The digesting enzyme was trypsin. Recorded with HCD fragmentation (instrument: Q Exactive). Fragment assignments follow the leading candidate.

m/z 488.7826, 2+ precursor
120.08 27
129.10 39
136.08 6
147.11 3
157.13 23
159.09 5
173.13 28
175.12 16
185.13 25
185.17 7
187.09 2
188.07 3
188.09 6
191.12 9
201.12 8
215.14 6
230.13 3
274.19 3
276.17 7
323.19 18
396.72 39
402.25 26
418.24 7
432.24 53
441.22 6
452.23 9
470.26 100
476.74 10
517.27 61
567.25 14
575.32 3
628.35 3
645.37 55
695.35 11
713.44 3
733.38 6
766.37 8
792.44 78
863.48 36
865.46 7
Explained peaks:
m/z 175.12: y1
m/z 274.19: y2
m/z 402.25: y3
m/z 517.27: y4
m/z 645.37: y5
m/z 323.19: y5^2+
m/z 792.44: y6
m/z 396.72: y6^2+
m/z 863.48: y7
m/z 432.24: y7^2+
m/z 185.13: b2
m/z 575.32: b5
m/z 628.35: y5-NH3
m/z 157.13: a2
m/z 276.17: internal FK
m/z 120.08: imm F
Best match: IAFKDQVR
Estimated confidence: 99%
PTMs: none
Calculated monoisotopic mass: 975.5502 Da
Bonds covered: 7 of 7
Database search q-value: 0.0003
Measured neutral mass: 975.551 Da
Stretches of unproven order: none